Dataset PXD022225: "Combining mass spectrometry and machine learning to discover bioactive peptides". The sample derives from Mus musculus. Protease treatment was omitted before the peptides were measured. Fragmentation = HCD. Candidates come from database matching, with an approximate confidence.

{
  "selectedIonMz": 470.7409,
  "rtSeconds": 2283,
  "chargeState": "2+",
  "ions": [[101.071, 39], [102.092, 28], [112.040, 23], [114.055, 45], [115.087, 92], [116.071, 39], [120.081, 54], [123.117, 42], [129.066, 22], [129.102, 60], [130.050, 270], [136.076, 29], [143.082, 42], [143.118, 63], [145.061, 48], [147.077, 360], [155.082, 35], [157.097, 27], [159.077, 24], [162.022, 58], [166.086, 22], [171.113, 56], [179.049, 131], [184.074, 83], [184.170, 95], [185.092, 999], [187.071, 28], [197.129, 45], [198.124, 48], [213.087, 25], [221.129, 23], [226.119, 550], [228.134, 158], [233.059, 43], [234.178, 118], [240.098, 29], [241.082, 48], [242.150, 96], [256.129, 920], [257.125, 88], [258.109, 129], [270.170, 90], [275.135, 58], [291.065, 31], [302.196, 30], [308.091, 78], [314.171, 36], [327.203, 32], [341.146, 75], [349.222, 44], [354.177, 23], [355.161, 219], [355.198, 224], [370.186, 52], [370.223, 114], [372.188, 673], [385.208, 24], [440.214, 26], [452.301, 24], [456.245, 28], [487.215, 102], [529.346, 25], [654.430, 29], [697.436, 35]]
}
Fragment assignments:
- 147.077: y1
- 275.135: y2
- 372.188: y3
- 487.215: y4
- 114.055: b1
- 185.092: b2
- 256.129: b3
- 355.198: b4
- 129.066: y1-H2O
- 130.050: y1-NH3
- 257.125: y2-H2O
- 258.109: y2-NH3
- 354.177: y3-H2O
- 355.161: y3-NH3
- 157.097: a2
- 228.134: a3
- 327.203: a4
- 115.087: AA-CO internal
- 143.082: AA internal
- 143.118: AV-CO internal
- 171.113: AV internal
- 198.124: PQ-CO internal
- 213.087: DP internal
- 226.119: PQ internal
- 242.150: AAV internal
- 314.171: VVD internal
- 341.146: DPQ internal
- 385.208: AVVD internal
- 440.214: VDPQ internal
- 101.071: Imm-Q
Proposed sequence: [+42.0106]-AAAVVDPQQ (very strong, 99%)
PTMs: acetylation on the N-terminus | Molecular formula: C40H65N11O15 | Error: +1.2 ppm | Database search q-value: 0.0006 | From protein: Perilipin-2 (Plin2, P43883) | Position in protein: 2-10 | Order not fixed by the main ion series: none